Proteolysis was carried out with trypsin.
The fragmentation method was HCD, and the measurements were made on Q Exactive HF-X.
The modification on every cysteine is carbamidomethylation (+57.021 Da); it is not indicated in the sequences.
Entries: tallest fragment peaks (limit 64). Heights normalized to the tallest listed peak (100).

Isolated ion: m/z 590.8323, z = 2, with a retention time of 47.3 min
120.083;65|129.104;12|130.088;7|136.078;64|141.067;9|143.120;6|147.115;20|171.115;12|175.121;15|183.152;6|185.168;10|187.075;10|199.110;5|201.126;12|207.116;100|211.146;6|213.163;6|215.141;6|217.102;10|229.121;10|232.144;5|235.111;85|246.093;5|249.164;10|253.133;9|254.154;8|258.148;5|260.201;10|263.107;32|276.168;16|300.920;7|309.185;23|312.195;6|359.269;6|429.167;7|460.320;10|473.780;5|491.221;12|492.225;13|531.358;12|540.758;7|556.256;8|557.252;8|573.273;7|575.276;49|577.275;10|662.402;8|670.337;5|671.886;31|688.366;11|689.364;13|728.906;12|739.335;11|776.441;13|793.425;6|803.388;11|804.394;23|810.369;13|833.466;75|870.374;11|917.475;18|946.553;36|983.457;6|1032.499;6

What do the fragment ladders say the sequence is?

With m/z 590.8323 and charge 2+, the precursor has a neutral mass of 1179.650 Da.

y series (read from the C-terminus; start 19.018, water plus a proton):
y1 147.115: +128.097 = K
y2 260.201: +113.086 = L/I
y3 359.269: +99.068 = V
y4 460.320: +101.051 = T
y5 531.358: +71.038 = A
y6 662.402: +131.044 = M
y7 776.441: +114.039 = N
y8 833.466: +57.025 = G
y9 946.553: +113.087 = L/I
Spacing between the final y ion and MH+: 234.10 = perhaps A + Y, or F + S, or H + P (order unknown)

Sequence with mass gaps: [234.10 Da]LGNMATVLK. Each L may be isoleucine.

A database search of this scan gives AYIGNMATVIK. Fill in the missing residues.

234.10 Da is AY, whose residues add up to 234.100.
Its calculated mass is 1179.632 Da, and the precursor gives 1179.650.

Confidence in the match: very strong, 99%
Peaks accounted for: 129.104: y1-H2O | 130.088: y1-NH3 | 136.078: imm(Y) | 143.120: int(IG-CO) | 147.115: y1 | 171.115: int(IG) | 185.168: int(VI-CO) | 201.126: int(TV) | 207.116: a2 | 213.163: int(VI) | 217.102: b2-H2O | 235.111: b2 | 246.093: int(NM) | 260.201: y2 | 359.269: y3 | 460.320: y4 | 473.780: y9^2+ | 531.358: y5 | 662.402: y6 | 776.441: y7 | 833.466: y8 | 946.553: y9
Probably co-isolated: FDIDIPSDEK [z=2] - 263.107: b2 | 491.221: b4 | 575.276: y5 | 688.366: y6 | 803.388: y7